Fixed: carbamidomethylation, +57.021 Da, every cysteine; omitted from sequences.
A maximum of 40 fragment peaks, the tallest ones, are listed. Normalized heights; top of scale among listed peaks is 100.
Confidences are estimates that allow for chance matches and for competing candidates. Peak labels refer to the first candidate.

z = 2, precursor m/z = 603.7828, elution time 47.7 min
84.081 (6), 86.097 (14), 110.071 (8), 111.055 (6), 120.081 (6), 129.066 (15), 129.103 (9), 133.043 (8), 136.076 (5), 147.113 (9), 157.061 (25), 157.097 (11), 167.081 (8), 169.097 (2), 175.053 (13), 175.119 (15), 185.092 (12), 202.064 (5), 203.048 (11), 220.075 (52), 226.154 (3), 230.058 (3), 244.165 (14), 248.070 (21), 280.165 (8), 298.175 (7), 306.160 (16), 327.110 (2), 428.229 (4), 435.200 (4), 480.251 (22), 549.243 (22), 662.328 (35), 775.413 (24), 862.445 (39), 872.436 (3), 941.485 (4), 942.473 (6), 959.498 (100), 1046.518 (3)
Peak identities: 86.10 is imm(L/I) | 133.04 is a1 | 157.10 is internal-SP-CO | 167.08 is internal-SP-H2O | 175.12 is y1 | 185.09 is internal-SP | 220.08 is a2 | 230.06 is b2-H2O | 248.07 is b2 | 280.17 is internal-PSL-H2O | 298.18 is internal-PSL | 306.16 is y2 | 327.11 is b3-H2O | 435.20 is y3 | 480.25 is y8^2 | 549.24 is y4 | 662.33 is y5 | 775.41 is y6 | 862.45 is y7 | 941.49 is y8-H2O | 942.47 is y8-NH3 | 959.50 is y8
Top hit: CSPSLLNEMR [99%]
Molecular formula: C48H83N15O17S2
Calculated mass: 1205.5533 Da
Precursor error: -1.8 ppm
Matched intensity: 75%
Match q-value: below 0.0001
Species: Drosophila melanogaster
Precursor neutral mass: 1205.551 Da
Order not fixed by the main ion series: C1-S2

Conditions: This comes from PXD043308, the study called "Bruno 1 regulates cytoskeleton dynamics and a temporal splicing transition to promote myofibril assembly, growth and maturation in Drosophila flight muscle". The sample was prepared from Drosophila melanogaster. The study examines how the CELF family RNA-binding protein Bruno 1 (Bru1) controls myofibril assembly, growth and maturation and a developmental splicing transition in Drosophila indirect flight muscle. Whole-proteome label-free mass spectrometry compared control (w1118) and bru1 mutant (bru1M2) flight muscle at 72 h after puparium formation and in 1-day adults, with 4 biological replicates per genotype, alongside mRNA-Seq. Experimental condition: material: flight muscle. The proteins had been digested by trypsin. Spectra from Q Exactive HF, fragmentation method HCD.